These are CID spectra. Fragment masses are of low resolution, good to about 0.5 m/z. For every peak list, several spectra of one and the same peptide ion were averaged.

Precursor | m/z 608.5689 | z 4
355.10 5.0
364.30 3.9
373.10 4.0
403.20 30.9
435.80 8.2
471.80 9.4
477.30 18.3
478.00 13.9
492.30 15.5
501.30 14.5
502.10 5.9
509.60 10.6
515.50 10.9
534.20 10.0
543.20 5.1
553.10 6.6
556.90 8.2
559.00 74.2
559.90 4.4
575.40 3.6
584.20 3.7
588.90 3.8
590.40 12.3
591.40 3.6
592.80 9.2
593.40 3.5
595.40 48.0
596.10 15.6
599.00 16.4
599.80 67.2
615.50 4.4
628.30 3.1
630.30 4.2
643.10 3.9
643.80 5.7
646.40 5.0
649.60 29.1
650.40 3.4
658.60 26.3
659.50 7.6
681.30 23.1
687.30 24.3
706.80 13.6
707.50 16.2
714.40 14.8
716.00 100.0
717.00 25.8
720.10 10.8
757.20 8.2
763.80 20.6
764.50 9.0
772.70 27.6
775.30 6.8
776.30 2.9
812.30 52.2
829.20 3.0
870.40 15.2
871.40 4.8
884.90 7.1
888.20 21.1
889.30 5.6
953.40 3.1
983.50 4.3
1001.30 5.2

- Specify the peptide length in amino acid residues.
  Residue count: 22.

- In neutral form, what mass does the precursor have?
  2430.246 Da. Working: subtract the proton mass 1.00728 from the m/z, then multiply by 4.

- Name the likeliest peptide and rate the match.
  DGTVLC[Carbamidomethyl]ELINSLYPEGQAPVKK [99%]

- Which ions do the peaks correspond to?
  716.00 -> y13^2, 559.00 -> y10^2, 649.60 -> y17^3 or b12-H2O^2, 772.70 -> y14^2, 658.60 -> b12^2, 687.30 -> y18^3, 477.30 -> y9^2, 596.10 -> y16^3, 870.40 -> b8-H2O, 515.50 -> y14^3, 592.80 -> b11-H2O^2, 775.30 -> b7, 646.40 -> b6, 871.40 -> b8-H2O 13C, 615.50 -> y11^2, 983.50 -> b9-H2O, 373.10 -> b4, 628.30 -> b6-H2O, 953.40 -> y9, 829.20 -> y15^2, 776.30 -> b7 13C

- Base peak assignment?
  Assignment for m/z 716.00: y13^2, i.e. the last 13 residues (NSLYPEGQAPVKK), charge 2+.